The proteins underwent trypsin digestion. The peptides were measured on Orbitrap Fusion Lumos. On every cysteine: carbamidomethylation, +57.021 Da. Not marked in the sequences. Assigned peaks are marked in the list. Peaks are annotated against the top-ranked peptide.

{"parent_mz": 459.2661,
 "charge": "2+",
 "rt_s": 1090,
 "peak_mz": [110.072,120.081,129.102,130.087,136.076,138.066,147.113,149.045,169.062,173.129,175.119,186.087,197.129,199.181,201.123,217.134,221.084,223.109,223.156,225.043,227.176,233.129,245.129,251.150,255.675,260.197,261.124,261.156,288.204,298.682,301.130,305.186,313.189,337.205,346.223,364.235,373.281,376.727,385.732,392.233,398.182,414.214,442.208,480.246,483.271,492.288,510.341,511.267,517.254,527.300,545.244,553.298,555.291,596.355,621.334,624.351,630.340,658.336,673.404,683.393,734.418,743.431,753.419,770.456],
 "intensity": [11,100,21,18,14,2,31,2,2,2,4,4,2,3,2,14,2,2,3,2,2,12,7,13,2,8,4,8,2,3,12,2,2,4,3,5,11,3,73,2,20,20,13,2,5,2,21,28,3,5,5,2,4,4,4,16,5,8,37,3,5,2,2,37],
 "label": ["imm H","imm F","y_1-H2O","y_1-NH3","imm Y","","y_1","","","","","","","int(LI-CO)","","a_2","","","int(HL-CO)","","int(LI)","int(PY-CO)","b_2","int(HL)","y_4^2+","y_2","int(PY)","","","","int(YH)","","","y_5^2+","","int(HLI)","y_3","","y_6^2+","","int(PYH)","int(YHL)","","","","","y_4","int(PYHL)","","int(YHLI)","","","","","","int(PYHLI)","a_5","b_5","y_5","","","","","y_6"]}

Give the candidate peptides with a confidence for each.
FPYHLIK, 99%